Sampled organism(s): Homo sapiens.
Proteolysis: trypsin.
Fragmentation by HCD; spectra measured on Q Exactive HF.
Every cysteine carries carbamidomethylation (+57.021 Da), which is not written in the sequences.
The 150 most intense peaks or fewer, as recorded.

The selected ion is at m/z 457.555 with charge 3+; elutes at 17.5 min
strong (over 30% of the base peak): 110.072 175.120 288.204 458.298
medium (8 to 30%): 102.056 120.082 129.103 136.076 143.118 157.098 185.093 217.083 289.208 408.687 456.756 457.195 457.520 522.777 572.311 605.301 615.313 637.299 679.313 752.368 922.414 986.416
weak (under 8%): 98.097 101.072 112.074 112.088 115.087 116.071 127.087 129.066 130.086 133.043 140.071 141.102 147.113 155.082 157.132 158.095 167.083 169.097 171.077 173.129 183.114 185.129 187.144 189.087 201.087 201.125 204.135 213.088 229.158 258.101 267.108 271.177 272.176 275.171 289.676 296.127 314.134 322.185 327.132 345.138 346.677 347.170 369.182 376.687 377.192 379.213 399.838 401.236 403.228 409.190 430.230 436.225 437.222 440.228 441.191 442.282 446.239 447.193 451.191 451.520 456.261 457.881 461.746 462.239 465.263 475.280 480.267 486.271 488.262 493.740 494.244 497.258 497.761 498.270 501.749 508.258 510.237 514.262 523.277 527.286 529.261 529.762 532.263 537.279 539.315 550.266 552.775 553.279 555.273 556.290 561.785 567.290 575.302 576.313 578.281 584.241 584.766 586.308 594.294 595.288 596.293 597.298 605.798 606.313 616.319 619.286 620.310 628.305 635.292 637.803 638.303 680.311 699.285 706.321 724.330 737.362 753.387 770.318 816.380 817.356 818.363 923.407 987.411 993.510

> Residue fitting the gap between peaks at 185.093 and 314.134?
The step is 129.041; glutamate (E) has residue mass 129.043 and matches it.

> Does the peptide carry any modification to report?
Yes, report oxidation on M9.

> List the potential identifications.
PSEAGLHEM[+15.9949]DIR
Match confidence: 99%
Competing matches: -

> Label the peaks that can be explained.
175.120,y(1)+
288.204,y(2)+
403.228,y(3)+
550.266,y(4)+
679.313,y(5)+
816.380,y(6)+
408.687,y(6)++
493.740,y(8)++
529.261,y(9)++
637.299,y(11)++
185.093,b(2)+
314.134,b(3)+
555.273,b(6)+
346.677,b(7)++
158.095,y(1)-NH3+
271.177,y(2)-NH3+
486.271,y(4)-CH4SO+
532.263,y(4)-H2O+
615.313,y(5)-CH4SO+
752.368,y(6)-CH4SO+
376.687,y(6)-CH4SO++
461.746,y(8)-CH4SO++
993.510,y(9)-CH4SO+
497.258,y(9)-CH4SO++
584.766,y(10)-H2O++
605.301,y(11)-CH4SO++
628.305,y(11)-H2O++
167.083,b(2)-H2O+
296.127,b(3)-H2O+
537.279,b(6)-H2O+
157.098,a(2)+
527.286,a(6)+
101.072,internal AG-CO
129.066,internal AG
189.087,internal SE-CO
201.087,internal EA
217.083,internal SE
267.108,internal HE
379.213,internal AGLH
102.056,immonium E
110.072,immonium H
112.088,immonium R-NH3
289.208,y(2)+ isotope
377.192,y(6)-CH4SO++ isotope
409.190,y(6)++ isotope
494.244,y(8)++ isotope
497.761,y(9)-CH4SO++ isotope
529.762,y(9)++ isotope
605.798,y(11)-CH4SO++ isotope
616.319,y(5)-CH4SO+ isotope
637.803,y(11)++ isotope
638.303,y(11)++ 2nd isotope
680.311,y(5)+ isotope

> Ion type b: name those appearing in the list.
b2, b3, b6 and b7.

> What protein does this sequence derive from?
Filamin-A (FLNA, P21333), residues 1834 to 1845.

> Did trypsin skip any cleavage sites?
There are none.

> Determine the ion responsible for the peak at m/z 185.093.
Peak at m/z 185.093, assigned b(2)+: the first 2 residues (PS), charge 1+.